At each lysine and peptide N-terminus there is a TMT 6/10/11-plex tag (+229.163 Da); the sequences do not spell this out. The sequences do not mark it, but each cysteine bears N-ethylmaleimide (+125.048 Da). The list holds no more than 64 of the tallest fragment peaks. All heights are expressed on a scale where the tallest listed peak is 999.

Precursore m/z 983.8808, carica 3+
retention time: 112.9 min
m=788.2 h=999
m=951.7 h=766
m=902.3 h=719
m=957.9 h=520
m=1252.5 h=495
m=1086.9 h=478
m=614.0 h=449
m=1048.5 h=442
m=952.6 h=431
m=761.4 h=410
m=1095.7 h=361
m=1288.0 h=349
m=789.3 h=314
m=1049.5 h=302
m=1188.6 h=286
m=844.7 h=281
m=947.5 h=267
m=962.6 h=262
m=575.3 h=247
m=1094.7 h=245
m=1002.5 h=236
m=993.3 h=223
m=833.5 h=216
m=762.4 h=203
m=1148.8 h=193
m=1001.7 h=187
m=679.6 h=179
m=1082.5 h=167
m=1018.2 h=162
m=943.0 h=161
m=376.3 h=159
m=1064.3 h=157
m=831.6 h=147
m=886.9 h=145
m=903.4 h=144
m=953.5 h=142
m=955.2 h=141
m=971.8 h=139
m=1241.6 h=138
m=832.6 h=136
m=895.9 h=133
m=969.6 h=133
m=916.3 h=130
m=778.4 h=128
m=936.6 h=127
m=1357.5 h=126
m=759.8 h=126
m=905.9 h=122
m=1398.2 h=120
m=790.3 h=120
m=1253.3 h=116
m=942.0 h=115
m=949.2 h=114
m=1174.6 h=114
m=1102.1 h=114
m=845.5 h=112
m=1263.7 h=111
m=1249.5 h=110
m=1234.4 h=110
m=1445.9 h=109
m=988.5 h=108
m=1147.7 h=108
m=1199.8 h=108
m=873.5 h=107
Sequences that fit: {"KGDILQIMSQDDVTWWQAK": "99%"}
Matched intensity: 40%; Protein: MAGUK p55 subfamily member 7 (Mpp7, Q8BVD5); Protein positions: 258-276; Species: Mus musculus; Measured neutral mass: 2948.621 Da; Residues whose order the peaks leave open: K1-I7, S9-D11
Fragment matches:
y1: 376.3
y3: 575.3
b7^2+: 614.0
b8^2+: 679.6
y4: 761.4
y4 isotope: 762.4
b11^2+: 844.7
b12^2+: 902.3
y5: 947.5
b13^2+: 951.7
b14^2+: 1002.5
y6: 1048.5
y6 isotope: 1049.5
y7: 1147.7
b16^2+: 1188.6
b17^2+: 1252.5
b18^2+: 1288.0

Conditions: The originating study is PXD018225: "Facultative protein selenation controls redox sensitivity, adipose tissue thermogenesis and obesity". Sample origin: Mus musculus. Peptides were produced with trypsin as the protease. Fragmentation was carried out by CID, with LTQ Orbitrap Velos as the instrument. Fragment m/z values are accurate only to about 0.5.